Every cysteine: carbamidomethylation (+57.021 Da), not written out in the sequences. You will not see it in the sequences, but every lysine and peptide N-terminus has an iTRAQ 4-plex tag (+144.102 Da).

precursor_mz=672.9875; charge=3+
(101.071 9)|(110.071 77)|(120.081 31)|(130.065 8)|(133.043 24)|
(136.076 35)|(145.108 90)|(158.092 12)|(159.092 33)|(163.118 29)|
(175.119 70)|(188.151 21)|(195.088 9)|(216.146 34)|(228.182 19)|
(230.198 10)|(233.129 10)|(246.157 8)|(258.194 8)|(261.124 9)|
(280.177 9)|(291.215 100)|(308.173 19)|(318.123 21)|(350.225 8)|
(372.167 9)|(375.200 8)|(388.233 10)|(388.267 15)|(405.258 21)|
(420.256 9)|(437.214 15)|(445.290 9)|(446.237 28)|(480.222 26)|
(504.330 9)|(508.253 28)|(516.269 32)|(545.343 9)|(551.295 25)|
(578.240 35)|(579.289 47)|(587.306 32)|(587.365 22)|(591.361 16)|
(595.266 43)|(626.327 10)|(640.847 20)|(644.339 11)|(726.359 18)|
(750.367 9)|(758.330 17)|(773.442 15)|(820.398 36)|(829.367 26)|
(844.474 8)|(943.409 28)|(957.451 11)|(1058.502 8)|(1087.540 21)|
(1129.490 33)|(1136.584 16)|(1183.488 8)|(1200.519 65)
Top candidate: TEAPTWETHGNLMTER
Chance of being right: 99%
Could also be: n/a
Share of listed intensity explained: 27%; Bonds covered: 8 of 15; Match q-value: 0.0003; Observed mass: 2015.941 Da; Order taken from the database: P4-T5, W6-E7, G10-E15
Peak annotations: y1 = 175.119 | y7 = 820.398 | y8 = 957.451 | y9 = 1058.502 | b1 = 246.157 | b2 = 375.200 | b3 = 446.237 | b5 = 644.339 | y1-NH3 = 158.092 | b5-H2O = 626.327 | H immonium = 110.071 | W immonium = 159.092 | whole tag = 145.108

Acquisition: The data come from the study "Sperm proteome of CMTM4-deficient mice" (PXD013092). Organism of origin: Mus musculus. The sample: material: sperm; itraq mix: Cmtm4 knockout and wild type. Protease for the digest: trypsin. Spectrometer: Q Exactive.